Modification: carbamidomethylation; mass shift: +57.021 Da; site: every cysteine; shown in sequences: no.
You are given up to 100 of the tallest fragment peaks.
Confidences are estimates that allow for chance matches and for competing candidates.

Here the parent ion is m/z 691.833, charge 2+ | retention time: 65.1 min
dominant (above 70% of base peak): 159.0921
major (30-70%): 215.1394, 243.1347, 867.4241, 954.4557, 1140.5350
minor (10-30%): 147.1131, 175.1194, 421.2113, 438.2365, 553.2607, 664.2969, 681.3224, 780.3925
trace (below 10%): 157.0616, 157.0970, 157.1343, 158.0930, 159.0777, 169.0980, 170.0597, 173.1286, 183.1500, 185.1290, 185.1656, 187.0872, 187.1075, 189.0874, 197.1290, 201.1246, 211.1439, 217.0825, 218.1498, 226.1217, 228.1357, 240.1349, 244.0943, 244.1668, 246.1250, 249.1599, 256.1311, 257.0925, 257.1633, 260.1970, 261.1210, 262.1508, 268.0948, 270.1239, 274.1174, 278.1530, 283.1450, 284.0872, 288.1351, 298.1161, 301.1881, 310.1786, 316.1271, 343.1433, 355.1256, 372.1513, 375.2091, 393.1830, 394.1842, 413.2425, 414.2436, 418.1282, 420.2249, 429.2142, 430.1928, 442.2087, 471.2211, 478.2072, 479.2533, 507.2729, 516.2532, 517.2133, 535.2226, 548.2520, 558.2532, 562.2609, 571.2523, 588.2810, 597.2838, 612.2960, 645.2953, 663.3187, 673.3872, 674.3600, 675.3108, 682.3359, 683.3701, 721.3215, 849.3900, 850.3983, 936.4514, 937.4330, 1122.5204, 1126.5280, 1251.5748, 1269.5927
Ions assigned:
imm. W	159.09
y8	954.46
a2	215.14
y9	1140.54
b2	243.13
y7	867.42
y5	681.32
y1	147.11
y4	553.26
y6	780.39
y3	438.24
y5-NH3	664.30
y3-NH3	421.21
y2	310.18
int QD	244.09
int QDQ	372.15
int WS	274.12
y8-H2O	936.45
y3-H2O	420.22
y9-H2O	1122.52
b3	429.21
int VQ	228.14
int WS-CO	246.13
y9-NH3 2+	562.26
int VQDQ	471.22
y7-NH3	850.40
y8-NH3	937.43
int SV-H2O	169.10
y10-H2O	1251.57
int SV	187.11
int SVQD	430.19
Shortlist:
1. IEWSSVQDQYK	confident
PTMs: none | Calculated mass: 1381.6514 Da | Share of listed intensity explained: 66% | Bond coverage: 9 of 10 | Protein match: DBC1/CARP1 catalytically inactive NUDIX hydrolase domain-containing protein (101743389, A0A8R1WFE8) | Location: 477-487 | Order not shown by the fragments: I1-E2

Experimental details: The sample was sourced from Bombyx mori. The protease here was trypsin. Setup: Orbitrap Exploris 480, HCD.